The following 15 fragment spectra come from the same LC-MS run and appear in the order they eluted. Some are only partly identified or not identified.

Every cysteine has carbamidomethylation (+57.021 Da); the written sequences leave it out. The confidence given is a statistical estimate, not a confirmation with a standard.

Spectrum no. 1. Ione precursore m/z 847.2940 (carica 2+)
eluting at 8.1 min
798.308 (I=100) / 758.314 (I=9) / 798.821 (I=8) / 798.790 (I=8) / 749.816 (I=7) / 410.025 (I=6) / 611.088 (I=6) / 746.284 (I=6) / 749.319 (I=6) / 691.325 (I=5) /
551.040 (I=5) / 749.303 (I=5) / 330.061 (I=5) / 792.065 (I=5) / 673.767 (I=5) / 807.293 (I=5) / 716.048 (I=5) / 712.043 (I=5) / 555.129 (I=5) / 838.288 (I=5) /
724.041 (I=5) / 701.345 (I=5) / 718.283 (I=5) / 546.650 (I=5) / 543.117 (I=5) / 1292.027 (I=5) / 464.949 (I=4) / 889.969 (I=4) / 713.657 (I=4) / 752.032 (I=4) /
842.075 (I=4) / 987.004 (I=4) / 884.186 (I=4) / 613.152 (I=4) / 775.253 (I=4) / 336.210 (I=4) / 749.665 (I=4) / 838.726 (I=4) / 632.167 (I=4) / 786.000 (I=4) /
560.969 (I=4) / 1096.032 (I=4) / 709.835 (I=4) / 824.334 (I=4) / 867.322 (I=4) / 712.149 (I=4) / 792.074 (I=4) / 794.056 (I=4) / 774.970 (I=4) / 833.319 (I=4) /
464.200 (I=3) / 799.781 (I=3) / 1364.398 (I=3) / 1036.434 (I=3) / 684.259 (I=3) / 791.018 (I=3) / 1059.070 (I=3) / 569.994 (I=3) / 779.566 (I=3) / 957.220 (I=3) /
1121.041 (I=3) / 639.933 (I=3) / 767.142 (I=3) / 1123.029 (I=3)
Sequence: RKS[Phospho]LS[Phospho]DSES[Phospho]DDSK
Estimated confidence: very weak
Also possible: RKS[Phospho]LS[Phospho]DS[Phospho]ESDDSK (very weak); RKS[Phospho]LS[Phospho]DSESDDS[Phospho]K (very weak)
Ions assigned (best match): {"798.308": "prec-H3PO4(2+)", "749.303": "y7-H3PO4", "838.288": "prec-H2O(2+)", "464.200": "y4"}

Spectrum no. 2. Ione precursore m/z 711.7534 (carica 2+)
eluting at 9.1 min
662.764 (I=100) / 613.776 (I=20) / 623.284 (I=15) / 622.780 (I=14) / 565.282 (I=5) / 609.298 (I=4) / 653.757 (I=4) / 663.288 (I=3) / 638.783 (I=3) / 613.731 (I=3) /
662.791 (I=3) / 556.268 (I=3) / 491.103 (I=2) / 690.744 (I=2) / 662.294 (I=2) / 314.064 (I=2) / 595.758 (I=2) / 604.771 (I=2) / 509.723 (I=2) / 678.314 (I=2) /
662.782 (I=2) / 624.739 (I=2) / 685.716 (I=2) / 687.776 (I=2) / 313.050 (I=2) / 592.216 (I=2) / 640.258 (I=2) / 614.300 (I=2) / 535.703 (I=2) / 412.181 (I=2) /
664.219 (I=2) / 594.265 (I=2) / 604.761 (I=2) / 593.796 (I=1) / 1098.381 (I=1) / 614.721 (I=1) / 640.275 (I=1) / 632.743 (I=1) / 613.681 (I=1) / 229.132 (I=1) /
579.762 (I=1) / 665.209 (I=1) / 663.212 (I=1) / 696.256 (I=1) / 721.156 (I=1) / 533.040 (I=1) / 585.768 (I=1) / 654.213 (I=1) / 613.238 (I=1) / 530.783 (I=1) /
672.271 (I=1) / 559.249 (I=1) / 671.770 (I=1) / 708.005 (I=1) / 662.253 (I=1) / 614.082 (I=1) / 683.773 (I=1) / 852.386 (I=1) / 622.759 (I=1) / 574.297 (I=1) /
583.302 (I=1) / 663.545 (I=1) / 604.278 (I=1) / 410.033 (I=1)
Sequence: S[Phospho]RS[Phospho]RS[Phospho]PYSSR
Estimated confidence: weak
Ions assigned: {"662.764": "prec-H3PO4(2+)", "609.298": "y5", "491.103": "b3", "678.314": "y6-H3PO4"}

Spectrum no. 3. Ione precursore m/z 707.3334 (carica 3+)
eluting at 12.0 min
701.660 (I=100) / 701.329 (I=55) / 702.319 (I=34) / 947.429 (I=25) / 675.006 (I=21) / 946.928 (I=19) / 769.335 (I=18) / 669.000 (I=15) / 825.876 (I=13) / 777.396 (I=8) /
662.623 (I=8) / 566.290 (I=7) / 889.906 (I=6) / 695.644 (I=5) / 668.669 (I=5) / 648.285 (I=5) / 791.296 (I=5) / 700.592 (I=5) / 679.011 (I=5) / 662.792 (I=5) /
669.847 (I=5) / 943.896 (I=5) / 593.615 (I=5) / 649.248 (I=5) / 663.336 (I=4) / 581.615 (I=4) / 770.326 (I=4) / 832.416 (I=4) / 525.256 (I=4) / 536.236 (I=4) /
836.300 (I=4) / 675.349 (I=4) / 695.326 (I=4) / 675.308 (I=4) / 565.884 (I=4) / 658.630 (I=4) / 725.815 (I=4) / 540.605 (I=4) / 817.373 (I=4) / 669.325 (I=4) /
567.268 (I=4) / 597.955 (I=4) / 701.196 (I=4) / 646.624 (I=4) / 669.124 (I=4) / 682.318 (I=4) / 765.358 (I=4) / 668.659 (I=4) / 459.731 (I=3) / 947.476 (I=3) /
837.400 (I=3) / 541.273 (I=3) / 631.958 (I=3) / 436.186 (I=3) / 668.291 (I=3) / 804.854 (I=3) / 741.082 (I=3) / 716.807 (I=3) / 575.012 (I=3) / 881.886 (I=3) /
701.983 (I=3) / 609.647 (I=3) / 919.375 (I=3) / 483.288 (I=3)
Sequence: QVNQISGAHNTSDKQT[Phospho]PSK
Estimated confidence: very weak
Also possible: QVNQISGAHNTSDKQTPS[Phospho]K (very weak); QVNQISGAHNTS[Phospho]DKQTPSK (very weak); QVNQISGAHNT[Phospho]SDKQTPSK (very weak)
Ions assigned (best match): {"701.660": "prec-NH3(3+)", "701.329": "prec-H2O(3+)", "947.429": "y17(2+) iso1", "946.928": "y17(2+)", "769.335": "y14(2+)", "825.876": "y15(2+)", "566.290": "b5-NH3", "889.906": "y16(2+)", "525.256": "b10(2+)", "536.236": "y9(2+)", "725.815": "y13(2+)", "567.268": "b11-NH3(2+)", "947.476": "y18-H3PO4(2+)", "668.291": "b13-NH3(2+)", "716.807": "y13-H2O(2+)"}

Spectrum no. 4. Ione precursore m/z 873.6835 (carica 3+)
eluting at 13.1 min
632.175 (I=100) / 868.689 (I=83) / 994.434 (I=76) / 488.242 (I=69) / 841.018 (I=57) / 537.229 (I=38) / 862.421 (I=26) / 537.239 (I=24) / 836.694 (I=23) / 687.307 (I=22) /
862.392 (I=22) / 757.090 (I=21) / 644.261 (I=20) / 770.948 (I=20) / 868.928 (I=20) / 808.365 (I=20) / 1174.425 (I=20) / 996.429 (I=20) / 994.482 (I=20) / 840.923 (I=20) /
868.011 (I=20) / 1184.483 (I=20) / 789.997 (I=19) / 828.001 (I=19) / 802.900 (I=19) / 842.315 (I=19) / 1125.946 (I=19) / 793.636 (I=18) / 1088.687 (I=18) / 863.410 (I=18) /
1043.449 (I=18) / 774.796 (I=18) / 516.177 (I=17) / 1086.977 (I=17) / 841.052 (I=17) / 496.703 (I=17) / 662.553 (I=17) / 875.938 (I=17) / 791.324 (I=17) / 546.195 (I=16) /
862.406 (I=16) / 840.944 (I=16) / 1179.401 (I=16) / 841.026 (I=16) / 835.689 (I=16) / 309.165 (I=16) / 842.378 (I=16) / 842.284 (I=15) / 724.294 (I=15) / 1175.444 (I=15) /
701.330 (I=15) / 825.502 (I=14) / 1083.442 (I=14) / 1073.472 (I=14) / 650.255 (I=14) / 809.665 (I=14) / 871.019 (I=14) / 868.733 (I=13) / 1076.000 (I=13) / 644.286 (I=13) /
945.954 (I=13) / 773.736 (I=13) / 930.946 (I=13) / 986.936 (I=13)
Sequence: no confident match

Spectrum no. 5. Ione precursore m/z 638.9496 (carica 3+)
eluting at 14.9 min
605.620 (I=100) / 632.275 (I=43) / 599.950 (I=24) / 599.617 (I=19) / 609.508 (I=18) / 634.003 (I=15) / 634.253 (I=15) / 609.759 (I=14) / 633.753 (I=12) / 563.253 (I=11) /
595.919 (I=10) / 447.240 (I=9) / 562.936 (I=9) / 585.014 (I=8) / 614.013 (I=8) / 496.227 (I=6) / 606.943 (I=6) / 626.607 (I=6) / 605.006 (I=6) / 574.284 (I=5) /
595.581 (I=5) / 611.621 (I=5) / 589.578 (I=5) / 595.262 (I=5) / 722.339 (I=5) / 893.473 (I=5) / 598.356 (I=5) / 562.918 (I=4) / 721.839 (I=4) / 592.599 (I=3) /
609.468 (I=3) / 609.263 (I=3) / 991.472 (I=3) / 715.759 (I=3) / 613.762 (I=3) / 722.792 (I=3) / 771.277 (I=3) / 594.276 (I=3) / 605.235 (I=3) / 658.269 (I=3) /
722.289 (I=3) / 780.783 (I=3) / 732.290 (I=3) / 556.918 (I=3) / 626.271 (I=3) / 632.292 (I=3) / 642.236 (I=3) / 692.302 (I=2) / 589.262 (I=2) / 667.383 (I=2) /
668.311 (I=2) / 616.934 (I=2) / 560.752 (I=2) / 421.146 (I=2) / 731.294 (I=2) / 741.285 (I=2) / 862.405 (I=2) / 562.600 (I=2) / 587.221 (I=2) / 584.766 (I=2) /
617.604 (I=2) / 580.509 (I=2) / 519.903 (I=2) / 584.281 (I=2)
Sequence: ESRPS[Phospho]EEREWDREK with an M+2 precursor
Estimated confidence: weak
Also possible: ES[Phospho]RPSEEREWDREK with an M+2 precursor (very weak)
Ions assigned (best match): {"605.620": "prec-H3PO4(3+)", "632.275": "prec-H2O(3+)", "574.284": "y8(2+)", "595.262": "y13(3+)", "722.339": "y11-H3PO4(2+) iso1", "721.839": "y11-H3PO4(2+)", "722.792": "y10(2+) iso1", "722.289": "y10(2+)", "732.290": "b11-H2O(2+)", "692.302": "b11-H3PO4(2+)", "668.311": "b6-H3PO4", "741.285": "b11(2+)", "862.405": "y6"}

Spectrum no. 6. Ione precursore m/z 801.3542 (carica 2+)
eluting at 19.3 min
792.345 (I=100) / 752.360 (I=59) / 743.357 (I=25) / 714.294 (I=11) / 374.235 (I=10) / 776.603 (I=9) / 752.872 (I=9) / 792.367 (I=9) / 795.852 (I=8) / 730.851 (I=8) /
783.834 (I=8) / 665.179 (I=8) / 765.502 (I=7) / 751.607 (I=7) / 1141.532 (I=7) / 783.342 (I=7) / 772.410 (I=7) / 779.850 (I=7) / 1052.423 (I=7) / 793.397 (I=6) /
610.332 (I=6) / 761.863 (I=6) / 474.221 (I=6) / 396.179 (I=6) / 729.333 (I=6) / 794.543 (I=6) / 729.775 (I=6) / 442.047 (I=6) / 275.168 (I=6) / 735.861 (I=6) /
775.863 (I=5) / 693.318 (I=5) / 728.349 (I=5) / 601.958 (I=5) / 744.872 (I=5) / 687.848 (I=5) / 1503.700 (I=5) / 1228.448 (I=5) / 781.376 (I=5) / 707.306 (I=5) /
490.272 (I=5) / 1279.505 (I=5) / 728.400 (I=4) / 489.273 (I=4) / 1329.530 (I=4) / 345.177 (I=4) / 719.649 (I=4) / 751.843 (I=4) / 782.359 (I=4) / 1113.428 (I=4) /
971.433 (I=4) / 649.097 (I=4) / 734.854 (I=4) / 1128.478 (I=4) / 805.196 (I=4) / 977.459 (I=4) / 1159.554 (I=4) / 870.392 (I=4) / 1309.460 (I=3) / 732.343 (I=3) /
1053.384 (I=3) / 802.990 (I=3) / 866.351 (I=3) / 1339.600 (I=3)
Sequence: ESKEEETS[Phospho]IDVAGK
Estimated confidence: weak
Also possible: ESKEEET[Phospho]SIDVAGK (weak)
Species: Homo sapiens
Ions assigned (best match): {"792.345": "prec-H2O(2+)", "752.360": "prec-H3PO4(2+)", "714.294": "b6-H2O", "374.235": "y4", "772.410": "y8-H3PO4", "474.221": "b4", "275.168": "y3", "693.318": "y12(2+)", "687.848": "y13-H3PO4(2+)", "1228.448": "b10", "489.273": "y5", "345.177": "b3", "1113.428": "b9", "1128.478": "y10", "1159.554": "y11-H3PO4", "870.392": "y8"}

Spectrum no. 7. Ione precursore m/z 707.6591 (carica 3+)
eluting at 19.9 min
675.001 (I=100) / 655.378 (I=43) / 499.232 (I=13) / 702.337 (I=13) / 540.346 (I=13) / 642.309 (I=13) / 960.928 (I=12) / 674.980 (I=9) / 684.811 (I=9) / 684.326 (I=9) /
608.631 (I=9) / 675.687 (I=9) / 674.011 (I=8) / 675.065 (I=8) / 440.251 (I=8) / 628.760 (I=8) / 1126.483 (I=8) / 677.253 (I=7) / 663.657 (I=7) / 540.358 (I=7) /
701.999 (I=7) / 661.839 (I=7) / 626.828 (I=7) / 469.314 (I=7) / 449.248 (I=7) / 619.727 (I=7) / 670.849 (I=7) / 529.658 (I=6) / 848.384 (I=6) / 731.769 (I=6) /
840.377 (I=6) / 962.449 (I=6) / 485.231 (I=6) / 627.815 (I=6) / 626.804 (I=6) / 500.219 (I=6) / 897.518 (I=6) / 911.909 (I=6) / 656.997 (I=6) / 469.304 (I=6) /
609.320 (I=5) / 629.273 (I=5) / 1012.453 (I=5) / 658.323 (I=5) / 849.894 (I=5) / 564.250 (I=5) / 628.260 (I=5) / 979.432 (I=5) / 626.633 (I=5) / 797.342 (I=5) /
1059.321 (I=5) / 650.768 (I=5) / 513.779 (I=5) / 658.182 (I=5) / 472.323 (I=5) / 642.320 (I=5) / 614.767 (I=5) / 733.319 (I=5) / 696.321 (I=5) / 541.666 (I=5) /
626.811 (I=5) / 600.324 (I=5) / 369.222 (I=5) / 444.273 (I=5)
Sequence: unassigned

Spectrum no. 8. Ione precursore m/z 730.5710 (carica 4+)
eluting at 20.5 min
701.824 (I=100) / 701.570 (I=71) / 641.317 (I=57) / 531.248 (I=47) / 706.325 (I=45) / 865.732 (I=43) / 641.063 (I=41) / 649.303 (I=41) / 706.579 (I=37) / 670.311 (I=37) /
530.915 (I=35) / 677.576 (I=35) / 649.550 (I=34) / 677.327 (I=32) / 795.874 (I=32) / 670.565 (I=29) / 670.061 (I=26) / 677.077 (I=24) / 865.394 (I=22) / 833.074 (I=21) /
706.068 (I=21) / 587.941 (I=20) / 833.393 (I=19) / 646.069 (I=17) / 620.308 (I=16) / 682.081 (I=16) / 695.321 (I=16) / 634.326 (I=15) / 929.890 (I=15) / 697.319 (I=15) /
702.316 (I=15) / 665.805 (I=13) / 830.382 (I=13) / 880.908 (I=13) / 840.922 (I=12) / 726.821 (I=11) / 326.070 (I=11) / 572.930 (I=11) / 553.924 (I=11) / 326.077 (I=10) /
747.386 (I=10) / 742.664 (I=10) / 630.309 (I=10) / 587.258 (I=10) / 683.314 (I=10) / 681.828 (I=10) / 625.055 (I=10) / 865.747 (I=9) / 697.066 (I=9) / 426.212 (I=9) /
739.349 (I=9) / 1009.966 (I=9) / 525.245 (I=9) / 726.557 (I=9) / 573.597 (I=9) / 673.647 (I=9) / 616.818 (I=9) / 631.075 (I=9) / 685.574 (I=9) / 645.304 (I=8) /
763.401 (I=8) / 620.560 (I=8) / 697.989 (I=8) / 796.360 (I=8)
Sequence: unassigned

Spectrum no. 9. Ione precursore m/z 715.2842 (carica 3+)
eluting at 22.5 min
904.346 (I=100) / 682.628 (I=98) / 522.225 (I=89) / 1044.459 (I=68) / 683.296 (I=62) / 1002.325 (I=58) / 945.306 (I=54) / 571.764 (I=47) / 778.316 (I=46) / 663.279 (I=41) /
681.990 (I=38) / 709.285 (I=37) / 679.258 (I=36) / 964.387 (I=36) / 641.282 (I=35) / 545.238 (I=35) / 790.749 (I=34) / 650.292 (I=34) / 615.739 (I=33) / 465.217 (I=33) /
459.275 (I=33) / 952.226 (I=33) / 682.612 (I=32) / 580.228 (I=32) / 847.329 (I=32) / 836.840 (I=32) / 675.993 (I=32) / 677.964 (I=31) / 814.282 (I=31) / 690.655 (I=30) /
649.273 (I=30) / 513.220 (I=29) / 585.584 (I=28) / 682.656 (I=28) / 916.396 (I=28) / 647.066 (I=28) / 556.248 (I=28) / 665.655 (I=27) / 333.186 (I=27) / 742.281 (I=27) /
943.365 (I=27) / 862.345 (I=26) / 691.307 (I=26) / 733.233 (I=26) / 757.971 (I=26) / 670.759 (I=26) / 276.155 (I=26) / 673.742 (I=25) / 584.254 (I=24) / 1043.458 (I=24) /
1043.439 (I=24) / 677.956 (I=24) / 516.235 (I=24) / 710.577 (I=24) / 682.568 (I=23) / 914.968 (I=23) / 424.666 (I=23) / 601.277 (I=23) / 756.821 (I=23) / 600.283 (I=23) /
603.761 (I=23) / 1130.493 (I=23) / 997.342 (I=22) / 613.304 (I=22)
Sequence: SEDKPEIEDVGS[Phospho]DEEEEK
Estimated confidence: strong
Modifications: phosphorylation on S12
Species: Homo sapiens
Ions assigned: {"904.346": "y8-H3PO4", "682.628": "prec-H3PO4(3+)", "522.225": "b9(2+)", "1002.325": "y8", "945.306": "y7", "571.764": "b10(2+)", "778.316": "y6", "663.279": "y5", "709.285": "prec-H2O(3+)", "964.387": "y16(2+)", "847.329": "y7-H3PO4", "513.220": "b9-H2O(2+)", "276.155": "y2", "584.254": "internal PEIED", "1043.458": "b9", "516.235": "y4-H2O", "756.821": "b14-H3PO4(2+)", "600.283": "b11(2+)"}

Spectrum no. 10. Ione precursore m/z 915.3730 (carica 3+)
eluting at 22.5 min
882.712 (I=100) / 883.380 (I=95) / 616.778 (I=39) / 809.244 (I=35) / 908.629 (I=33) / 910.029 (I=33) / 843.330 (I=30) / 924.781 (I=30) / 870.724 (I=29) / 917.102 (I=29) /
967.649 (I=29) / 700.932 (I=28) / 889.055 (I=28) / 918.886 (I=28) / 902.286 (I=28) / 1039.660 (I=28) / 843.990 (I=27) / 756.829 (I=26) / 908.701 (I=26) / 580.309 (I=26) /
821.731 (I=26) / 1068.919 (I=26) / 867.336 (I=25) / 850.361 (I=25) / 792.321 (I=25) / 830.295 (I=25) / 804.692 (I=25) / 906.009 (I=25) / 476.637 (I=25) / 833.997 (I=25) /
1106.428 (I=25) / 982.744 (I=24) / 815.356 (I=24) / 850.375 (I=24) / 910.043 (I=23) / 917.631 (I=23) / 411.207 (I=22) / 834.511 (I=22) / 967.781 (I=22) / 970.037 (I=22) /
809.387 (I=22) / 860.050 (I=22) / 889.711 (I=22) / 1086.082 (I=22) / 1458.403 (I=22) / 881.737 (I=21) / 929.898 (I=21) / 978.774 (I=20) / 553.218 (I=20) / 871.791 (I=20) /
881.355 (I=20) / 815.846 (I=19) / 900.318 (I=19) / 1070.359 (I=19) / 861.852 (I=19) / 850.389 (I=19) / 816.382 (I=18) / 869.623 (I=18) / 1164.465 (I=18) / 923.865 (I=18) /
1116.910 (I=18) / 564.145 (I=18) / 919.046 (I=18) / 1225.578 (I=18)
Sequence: not identified

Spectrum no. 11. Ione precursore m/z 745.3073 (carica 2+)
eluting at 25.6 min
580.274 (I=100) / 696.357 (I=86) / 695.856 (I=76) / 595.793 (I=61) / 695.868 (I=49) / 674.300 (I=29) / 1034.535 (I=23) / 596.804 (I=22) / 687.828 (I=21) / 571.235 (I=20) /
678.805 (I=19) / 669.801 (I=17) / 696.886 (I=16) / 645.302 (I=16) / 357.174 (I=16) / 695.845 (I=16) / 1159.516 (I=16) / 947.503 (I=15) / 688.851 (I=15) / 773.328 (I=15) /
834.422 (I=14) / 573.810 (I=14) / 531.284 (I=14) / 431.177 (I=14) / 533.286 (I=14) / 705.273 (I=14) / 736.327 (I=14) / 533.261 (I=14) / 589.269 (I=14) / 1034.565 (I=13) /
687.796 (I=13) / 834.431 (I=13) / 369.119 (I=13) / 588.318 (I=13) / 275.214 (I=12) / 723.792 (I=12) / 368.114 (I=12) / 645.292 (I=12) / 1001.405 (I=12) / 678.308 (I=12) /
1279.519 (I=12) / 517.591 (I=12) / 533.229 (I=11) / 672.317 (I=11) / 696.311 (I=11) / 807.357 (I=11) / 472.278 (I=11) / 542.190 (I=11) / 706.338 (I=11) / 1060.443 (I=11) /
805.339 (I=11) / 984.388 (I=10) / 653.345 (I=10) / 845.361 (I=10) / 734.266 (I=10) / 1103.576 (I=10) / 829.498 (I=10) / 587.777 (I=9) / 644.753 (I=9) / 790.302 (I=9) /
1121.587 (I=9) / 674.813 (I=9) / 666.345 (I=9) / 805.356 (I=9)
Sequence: PNSMDTANTS[Phospho]PFK
Estimated confidence: weak
Also possible: PNSMDTANT[Phospho]SPFK (very weak)
Ions assigned (best match): {"773.328": "y6", "1001.405": "b10-H3PO4", "696.311": "prec-H3PO4(2+)", "1060.443": "y9"}

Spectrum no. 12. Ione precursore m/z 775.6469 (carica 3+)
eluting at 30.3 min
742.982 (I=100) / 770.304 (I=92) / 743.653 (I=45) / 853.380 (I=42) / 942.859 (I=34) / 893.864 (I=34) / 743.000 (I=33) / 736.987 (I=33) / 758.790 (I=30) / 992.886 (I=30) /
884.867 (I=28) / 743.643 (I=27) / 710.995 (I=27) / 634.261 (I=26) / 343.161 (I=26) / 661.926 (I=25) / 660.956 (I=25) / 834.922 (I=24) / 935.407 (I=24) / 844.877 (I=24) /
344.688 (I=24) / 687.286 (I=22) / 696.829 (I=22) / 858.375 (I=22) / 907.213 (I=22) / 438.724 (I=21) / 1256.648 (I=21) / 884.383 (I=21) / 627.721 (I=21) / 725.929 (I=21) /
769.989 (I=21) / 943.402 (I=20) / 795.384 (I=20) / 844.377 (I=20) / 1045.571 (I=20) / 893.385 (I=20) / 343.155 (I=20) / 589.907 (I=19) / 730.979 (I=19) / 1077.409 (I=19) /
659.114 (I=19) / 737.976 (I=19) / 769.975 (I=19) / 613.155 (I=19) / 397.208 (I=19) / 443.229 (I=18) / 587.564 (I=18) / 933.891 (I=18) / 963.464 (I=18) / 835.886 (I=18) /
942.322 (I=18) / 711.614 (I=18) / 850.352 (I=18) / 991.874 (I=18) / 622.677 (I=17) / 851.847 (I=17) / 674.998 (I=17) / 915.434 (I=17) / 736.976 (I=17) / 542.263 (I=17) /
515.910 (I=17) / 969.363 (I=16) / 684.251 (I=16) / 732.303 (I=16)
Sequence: unknown

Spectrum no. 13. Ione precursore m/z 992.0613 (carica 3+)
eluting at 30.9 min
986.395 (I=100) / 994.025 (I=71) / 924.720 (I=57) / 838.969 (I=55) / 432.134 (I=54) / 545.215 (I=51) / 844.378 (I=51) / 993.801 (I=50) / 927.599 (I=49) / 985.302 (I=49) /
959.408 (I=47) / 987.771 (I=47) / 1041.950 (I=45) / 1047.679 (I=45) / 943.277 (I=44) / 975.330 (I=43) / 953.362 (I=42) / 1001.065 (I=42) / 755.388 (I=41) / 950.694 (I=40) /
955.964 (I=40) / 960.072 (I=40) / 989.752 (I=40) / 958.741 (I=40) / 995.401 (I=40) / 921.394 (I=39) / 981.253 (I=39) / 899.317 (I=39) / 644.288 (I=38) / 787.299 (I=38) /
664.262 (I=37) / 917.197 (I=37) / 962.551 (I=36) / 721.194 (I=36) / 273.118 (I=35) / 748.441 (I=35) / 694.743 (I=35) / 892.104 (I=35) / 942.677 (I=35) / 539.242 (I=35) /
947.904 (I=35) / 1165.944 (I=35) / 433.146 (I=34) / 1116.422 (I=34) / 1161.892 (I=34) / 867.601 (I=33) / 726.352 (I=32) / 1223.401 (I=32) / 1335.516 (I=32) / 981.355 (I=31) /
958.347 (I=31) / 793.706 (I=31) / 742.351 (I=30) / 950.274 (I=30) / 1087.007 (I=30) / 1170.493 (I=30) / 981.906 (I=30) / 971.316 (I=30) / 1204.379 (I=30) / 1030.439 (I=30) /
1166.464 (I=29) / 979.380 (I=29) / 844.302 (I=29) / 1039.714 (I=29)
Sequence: unassigned

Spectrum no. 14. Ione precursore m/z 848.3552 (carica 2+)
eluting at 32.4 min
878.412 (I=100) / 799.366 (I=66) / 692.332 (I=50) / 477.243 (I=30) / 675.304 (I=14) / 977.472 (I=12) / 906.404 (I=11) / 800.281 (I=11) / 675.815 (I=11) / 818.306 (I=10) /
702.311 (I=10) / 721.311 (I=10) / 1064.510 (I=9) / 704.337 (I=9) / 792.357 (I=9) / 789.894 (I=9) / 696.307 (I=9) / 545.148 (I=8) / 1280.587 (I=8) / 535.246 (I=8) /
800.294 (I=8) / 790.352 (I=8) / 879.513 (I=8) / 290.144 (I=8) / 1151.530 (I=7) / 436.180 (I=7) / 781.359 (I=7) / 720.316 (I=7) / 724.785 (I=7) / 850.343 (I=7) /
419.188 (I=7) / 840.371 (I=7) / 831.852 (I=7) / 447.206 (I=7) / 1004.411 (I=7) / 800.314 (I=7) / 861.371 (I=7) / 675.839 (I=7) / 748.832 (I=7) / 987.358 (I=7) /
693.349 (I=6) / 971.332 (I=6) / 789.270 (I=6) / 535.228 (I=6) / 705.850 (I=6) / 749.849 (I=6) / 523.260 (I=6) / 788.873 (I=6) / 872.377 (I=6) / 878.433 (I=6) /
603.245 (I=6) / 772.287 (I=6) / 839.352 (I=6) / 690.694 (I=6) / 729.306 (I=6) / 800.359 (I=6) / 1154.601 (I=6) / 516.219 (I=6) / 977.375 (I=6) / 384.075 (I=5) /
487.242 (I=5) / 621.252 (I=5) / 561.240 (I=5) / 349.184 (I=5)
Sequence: TFS[Phospho]ESSVWSQQSSR
Estimated confidence: weak
Also possible: T[Phospho]FSESSVWSQQSSR (very weak)
Species: Homo sapiens
Ions assigned (best match): {"878.412": "y7", "799.366": "prec-H3PO4(2+)", "692.332": "y6", "477.243": "y4", "675.304": "y6-NH3", "977.472": "y8", "906.404": "b8-H3PO4", "800.281": "b7-H2O", "818.306": "b7", "1064.510": "y9", "1280.587": "y11", "1151.530": "y10", "720.316": "b7-H3PO4", "748.832": "y13-H3PO4(2+)", "839.352": "prec-H2O(2+)", "621.252": "b6-H3PO4", "349.184": "y3"}

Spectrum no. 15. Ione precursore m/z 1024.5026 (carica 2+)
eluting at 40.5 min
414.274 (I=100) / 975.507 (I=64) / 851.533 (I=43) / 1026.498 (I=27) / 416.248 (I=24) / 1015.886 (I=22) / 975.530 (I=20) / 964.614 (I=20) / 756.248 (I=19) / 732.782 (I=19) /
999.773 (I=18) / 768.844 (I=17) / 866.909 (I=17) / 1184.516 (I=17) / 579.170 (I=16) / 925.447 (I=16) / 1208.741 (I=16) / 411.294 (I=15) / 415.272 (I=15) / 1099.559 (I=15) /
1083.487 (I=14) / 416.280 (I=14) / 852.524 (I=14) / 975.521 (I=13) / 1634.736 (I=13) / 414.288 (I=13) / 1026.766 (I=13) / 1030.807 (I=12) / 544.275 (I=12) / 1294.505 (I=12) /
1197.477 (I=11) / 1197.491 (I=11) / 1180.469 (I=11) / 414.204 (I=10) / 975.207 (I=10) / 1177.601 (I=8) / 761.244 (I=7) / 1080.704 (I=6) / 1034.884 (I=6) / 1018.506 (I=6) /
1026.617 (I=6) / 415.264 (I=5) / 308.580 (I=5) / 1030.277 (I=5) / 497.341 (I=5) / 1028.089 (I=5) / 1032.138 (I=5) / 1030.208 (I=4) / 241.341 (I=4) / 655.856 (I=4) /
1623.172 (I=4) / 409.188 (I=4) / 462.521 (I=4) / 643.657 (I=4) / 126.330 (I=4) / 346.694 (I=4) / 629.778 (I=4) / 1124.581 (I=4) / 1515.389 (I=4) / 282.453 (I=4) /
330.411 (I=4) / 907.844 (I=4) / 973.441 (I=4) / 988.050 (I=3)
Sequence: KATNES[Phospho]EDEIPQLVPIGK
Estimated confidence: very weak
Ions assigned: {"414.274": "y4", "975.507": "prec-H3PO4(2+)", "851.533": "y8", "964.614": "y9", "1634.736": "b14", "544.275": "b5", "1294.505": "b11", "1197.477": "b10"}

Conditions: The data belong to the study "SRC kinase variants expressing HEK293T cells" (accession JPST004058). Species sampled: Homo sapiens. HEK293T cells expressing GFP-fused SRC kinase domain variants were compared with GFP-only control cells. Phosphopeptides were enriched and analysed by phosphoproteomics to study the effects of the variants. Experimental condition: strain: HEK293T; material: cell lysate; extract: TiO2 phosphopeptide enrichment; genotype: GFP only (control). Digested with trypsin.